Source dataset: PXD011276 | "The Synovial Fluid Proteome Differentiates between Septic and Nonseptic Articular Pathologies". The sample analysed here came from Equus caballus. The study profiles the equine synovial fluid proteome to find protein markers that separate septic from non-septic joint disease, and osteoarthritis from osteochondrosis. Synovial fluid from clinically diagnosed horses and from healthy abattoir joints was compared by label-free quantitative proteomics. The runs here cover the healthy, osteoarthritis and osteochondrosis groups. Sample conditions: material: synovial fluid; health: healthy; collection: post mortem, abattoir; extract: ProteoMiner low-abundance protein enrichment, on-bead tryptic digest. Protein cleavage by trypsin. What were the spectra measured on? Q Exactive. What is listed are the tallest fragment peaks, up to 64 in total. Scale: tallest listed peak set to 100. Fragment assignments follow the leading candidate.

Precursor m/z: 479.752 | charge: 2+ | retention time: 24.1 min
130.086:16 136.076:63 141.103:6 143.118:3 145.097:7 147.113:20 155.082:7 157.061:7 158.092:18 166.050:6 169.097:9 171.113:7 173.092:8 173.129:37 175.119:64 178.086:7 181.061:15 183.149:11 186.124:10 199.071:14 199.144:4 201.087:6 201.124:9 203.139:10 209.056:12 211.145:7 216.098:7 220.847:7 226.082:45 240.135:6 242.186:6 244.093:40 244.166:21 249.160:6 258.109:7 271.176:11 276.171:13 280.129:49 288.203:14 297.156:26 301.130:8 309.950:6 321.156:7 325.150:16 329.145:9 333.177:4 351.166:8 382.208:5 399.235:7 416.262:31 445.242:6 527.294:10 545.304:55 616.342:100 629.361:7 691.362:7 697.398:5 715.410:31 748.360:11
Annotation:
- 143.118: int VA-CO
- 158.092: y1-NH3
- 171.113: int VA
- 173.092: int AE-CO
- 175.119: y1
- 201.087: int AE
- 216.098: a2
- 226.082: b2-H2O
- 244.093: b2
- 258.109: int EQ
- 271.176: y2-NH3
- 288.203: y2
- 325.150: b3-H2O
- 329.145: int AEQ
- 399.235: y3-NH3
- 416.262: y3
- 527.294: y4-H2O
- 545.304: y4
- 616.342: y5
- 697.398: y6-H2O
- 715.410: y6
Peptide call: ENVAEQLR
Confidence: very high, 99%
Modified residues: none; Share of listed intensity explained: 51%; Bond coverage: 6 of 7; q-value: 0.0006; From protein: Prostaglandin reductase 2 (PTGR2, F6T1P0); Protein's organism: Equus caballus; Precursor neutral mass: 957.489 Da